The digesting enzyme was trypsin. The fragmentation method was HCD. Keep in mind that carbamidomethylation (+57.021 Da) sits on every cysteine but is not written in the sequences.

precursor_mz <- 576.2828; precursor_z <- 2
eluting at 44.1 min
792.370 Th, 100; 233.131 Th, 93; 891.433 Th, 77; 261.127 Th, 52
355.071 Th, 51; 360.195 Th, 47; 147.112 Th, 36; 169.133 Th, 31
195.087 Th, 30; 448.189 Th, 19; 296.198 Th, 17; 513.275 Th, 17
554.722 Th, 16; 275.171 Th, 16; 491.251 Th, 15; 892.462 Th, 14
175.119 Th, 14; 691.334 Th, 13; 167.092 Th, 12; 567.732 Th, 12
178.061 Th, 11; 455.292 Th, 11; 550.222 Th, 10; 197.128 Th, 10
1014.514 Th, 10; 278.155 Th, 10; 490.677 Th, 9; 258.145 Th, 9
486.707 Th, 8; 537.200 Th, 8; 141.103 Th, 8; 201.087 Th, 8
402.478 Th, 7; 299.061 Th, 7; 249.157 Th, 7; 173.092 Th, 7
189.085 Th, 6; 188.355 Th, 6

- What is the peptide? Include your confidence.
  M(+15.99)LVTAESEQK, near certain, 99%

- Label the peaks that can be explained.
  147.112 = y1, 173.092 = TA internal, 197.128 = b2-CH4SO, 201.087 = AE internal, 233.131 = a2, 258.145 = y2-NH3, 261.127 = b2, 275.171 = y2, 296.198 = b3-CH4SO, 360.195 = b3, 491.251 = y4, 691.334 = y6, 792.370 = y7, 891.433 = y8

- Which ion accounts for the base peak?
  The ion y7 gives the peak at m/z 792.370; it corresponds to the last 7 residues (TAESEQK), charge 1+.

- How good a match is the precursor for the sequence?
  By calculation the m/z is 576.2843, which means an error of -2.6 ppm.

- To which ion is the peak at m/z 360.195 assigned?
  m/z 360.195 is identified as b3, representing the first 3 residues (MLV), charge 1+.